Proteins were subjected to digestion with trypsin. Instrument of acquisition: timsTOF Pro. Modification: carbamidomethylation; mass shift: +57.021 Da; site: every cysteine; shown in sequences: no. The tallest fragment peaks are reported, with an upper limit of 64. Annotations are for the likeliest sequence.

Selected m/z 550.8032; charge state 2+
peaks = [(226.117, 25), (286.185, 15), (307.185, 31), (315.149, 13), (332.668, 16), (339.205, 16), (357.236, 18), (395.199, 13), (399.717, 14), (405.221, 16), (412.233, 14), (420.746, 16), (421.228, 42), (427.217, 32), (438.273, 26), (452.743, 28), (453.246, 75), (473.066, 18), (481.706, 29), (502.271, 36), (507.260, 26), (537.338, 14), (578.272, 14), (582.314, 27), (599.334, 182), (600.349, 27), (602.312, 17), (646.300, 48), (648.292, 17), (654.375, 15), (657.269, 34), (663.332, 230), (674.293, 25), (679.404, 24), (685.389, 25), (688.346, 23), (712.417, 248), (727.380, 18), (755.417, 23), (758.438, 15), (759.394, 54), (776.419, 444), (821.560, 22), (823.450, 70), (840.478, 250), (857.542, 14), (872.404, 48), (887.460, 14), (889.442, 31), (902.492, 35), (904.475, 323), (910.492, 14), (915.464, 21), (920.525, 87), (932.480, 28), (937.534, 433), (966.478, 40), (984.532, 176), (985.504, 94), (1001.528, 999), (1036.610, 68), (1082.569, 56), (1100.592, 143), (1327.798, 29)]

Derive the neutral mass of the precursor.
The neutral mass is 1099.592 Da, from (m/z − 1.00728) × 2.

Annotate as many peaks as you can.
ion	m/z
b3-H2O	307.185
int PQL	339.205
y7-CH4SO^2+	420.746
y3	421.228
b4	438.273
y7^2+	452.743
y5-CH4SO	599.334
y5-NH3	646.300
y5	663.332
y6-CH4SO	712.417
y6-NH3	759.394
y6	776.419
y7-CH4SO	840.478
y7-NH3	887.460
y7	904.475
y8-CH4SO	937.534
y8	1001.528

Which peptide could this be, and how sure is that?
1) VPQLNQM(ox)VR (0.99)

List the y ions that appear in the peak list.
y3, y5, y6, y7 and y8.

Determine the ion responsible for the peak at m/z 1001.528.
Peak m/z 1001.528 -> y8: the last 8 residues (PQLNQMVR), charge 1+.

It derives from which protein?
Transferrin receptor protein 1 (Tfrc, Q62351), residues 583 to 591.